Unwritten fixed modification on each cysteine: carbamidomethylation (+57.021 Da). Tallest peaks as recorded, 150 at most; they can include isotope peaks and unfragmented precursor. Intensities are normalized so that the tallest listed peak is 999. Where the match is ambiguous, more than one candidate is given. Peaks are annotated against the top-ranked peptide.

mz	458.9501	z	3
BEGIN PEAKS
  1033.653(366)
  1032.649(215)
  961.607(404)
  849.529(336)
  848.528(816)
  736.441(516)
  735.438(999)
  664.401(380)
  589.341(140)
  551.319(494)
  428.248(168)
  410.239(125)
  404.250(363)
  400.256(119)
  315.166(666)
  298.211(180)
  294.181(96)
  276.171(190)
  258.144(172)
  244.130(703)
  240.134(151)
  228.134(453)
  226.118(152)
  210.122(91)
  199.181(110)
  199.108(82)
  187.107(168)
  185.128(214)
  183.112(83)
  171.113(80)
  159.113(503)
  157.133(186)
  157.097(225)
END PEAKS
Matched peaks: {"404.250": "y3 +KEK", "551.319": "y4 +F", "664.401": "y5 +L", "735.438": "y6 +A", "848.528": "y7 +L", "961.607": "y8 +L", "1032.649": "y9 +A", "187.107": "b2 +VS", "244.130": "b3 +G", "258.144": "y2-H2O", "226.118": "b3-H2O", "159.113": "a2", "157.097": "internal GV", "157.133": "internal AL-CO", "171.113": "internal VA", "185.128": "internal AL", "228.134": "internal GVA", "276.171": "internal FK", "298.211": "internal ALL", "315.166": "internal SGVA", "736.441": "y6 13C", "849.529": "y7 13C"}
Assignment: VSGVALLALFKEK, probability 99%
Modifications: none
Elemental formula: C65H111N15O17
Calculated monoisotopic mass: 1373.8282 Da
Precursor error: +0.2 ppm
Intensity explained: 85%
Backbone bonds with an ion: 9 of 12
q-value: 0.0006
Order not shown by the fragments: V1-S2, K11-K13

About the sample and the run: The protein sample was treated with trypsin for digestion. The data come from Q Exactive.